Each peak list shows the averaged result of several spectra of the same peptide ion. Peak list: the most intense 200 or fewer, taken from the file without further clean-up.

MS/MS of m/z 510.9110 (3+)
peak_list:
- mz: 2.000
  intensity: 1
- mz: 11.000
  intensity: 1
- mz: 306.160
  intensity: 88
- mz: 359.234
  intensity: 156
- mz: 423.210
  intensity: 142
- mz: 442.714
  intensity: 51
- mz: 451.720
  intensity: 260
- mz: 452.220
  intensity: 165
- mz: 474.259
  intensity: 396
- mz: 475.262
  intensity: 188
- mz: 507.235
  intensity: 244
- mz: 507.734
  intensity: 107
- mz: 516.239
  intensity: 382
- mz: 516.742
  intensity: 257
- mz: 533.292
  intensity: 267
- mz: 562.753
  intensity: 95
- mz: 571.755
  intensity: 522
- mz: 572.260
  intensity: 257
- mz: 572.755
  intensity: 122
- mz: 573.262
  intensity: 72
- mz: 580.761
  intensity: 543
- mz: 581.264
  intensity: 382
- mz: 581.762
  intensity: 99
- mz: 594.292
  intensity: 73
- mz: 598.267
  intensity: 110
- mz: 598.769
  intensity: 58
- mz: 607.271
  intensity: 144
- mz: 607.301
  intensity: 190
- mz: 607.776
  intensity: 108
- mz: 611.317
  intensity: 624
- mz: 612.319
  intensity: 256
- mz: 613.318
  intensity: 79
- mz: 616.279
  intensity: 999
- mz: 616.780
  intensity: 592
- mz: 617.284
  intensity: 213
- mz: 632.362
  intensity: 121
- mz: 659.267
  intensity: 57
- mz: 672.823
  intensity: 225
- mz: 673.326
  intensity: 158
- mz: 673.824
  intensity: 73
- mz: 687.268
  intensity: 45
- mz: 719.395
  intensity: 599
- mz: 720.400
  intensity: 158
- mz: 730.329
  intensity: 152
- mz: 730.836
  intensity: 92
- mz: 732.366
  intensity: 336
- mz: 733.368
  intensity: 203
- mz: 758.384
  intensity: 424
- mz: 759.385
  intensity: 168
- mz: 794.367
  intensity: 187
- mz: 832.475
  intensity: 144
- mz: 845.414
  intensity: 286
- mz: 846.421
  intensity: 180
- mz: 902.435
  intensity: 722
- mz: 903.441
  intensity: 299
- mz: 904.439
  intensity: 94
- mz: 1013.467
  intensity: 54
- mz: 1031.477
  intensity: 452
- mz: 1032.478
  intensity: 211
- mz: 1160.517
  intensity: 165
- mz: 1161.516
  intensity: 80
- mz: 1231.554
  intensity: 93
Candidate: ADLAEEGSFHDAIR (prob. 0.99)
Mods: none
Matched intensity: 82%
Backbone bonds with an ion: 11 of 13
Organism: Zea mays
Residues the ladder does not order: A12-R14
Annotation:
359.234	y3
474.259	y4
611.317	y5
306.160	y5²⁺
758.384	y6
845.414	y7
423.210	y7²⁺
902.435	y8
451.720	y8²⁺
1031.477	y9
516.239	y9²⁺
1160.517	y10
580.761	y10²⁺
1231.554	y11
616.279	y11²⁺
672.823	y12²⁺
730.329	y13²⁺
594.292	y5-NH3
442.714	y8-H2O²⁺
1013.467	y9-H2O
507.235	y9-H2O²⁺
571.755	y10-H2O²⁺
607.271	y11-H2O²⁺
452.220	y8²⁺ isotope
475.262	y4 isotope
507.734	y9-H2O²⁺ isotope
516.742	y9²⁺ isotope
572.260	y10-H2O²⁺ isotope
572.755	y10-H2O²⁺ 2nd isotope
573.262	y10-H2O²⁺ 3rd isotope
581.264	y10²⁺ isotope
581.762	y10²⁺ 2nd isotope
607.776	y11-H2O²⁺ isotope
612.319	y5 isotope
613.318	y5 2nd isotope
616.780	y11²⁺ isotope
617.284	y11²⁺ 2nd isotope
673.326	y12²⁺ isotope
673.824	y12²⁺ 2nd isotope
730.836	y13²⁺ isotope
759.385	y6 isotope
846.421	y7 isotope
903.441	y8 isotope
904.439	y8 2nd isotope
1032.478	y9 isotope
1161.516	y10 isotope

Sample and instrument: The analysed material came from Zea mays. Which fragmentation method? CID.